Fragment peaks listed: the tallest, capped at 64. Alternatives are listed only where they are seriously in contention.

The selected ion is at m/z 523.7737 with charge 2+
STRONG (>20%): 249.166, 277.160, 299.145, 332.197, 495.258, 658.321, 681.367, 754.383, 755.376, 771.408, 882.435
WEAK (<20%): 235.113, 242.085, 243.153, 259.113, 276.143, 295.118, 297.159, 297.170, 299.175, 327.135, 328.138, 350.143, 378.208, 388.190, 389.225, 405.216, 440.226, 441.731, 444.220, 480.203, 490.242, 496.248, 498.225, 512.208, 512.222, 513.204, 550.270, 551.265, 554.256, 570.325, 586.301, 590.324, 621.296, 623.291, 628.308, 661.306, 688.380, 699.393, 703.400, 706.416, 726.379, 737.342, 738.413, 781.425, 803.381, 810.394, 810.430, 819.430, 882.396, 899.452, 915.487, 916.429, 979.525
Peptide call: FQIYYANK
Assignment confidence: 99%
Modifications: none | Formula: C51H71N11O13 | Calculated monoisotopic mass: 1045.5233 Da | Share of listed intensity explained: 39% | Cleavages seen: 5 of 7 | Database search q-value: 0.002 | Observed mass: 1045.533 Da | Residues the ladder does not order: A6-K8
Annotation:
m/z 332.197: y3
m/z 389.225: b3
m/z 405.216: int QIY
m/z 495.258: y4
m/z 658.321: y5
m/z 754.383: y6-NH3
m/z 771.408: y6
m/z 882.435: y7-NH3
m/z 899.452: y7

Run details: Proteins were digested with trypsin.